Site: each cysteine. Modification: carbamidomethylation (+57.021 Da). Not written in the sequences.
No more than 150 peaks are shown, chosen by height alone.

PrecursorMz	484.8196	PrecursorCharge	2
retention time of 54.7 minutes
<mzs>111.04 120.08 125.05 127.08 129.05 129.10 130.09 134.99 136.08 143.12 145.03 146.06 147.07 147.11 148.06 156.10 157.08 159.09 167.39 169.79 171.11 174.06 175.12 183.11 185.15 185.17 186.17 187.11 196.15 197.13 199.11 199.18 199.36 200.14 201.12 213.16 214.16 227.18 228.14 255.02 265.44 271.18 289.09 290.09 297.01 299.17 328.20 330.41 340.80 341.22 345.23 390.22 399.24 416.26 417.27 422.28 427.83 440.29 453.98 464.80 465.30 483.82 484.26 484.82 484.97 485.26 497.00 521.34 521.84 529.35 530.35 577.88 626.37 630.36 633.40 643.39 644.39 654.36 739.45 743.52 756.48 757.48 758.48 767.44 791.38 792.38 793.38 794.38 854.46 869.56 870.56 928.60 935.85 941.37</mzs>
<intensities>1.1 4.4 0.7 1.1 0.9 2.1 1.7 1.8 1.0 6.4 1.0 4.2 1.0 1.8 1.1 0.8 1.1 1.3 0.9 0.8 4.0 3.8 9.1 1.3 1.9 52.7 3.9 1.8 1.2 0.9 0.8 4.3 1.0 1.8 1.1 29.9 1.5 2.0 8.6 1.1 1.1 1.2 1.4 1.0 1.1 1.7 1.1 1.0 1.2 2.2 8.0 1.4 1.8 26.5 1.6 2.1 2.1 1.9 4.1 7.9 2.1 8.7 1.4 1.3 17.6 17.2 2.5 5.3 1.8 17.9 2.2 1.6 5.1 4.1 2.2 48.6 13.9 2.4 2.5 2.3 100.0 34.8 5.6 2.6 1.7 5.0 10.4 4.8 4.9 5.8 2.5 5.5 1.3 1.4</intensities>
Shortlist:
- VIINIAGLR: high, 99%
Mods: none
Theoretical neutral mass: 967.6179 Da
Explained intensity: 70%
Bonds covered: 7 of 8
Taxon: Homo sapiens
Observed mass: 967.625 Da
Interpreted peaks: internal GL-CO at 143.12; internal GL at 171.11; y(1) at 175.12; a(2) at 185.17; a(2) isotope at 186.17; internal II-CO at 199.18; internal IN-CO at 200.14; b(2) at 213.16; internal II at 227.18; internal IN at 228.14; y(2)-NH3 at 271.18; internal NIA at 299.17; y(3)-NH3 at 328.20; internal IIN at 341.22; y(3) at 345.23; y(4)-NH3 at 399.24; y(4) at 416.26; y(4) isotope at 417.27; b(4)-H2O at 422.28; b(4) at 440.29; y(5) at 529.35; y(5) isotope at 530.35; y(6)-NH3 at 626.37; y(6) at 643.39; y(6) isotope at 644.39; y(7)-NH3 at 739.45; y(7) at 756.48; y(7) isotope at 757.48; y(7) 2nd isotope at 758.48; y(8) at 869.56; y(8) isotope at 870.56

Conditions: Sample species: Homo sapiens. Digestion enzyme: trypsin. Fragmentation by HCD.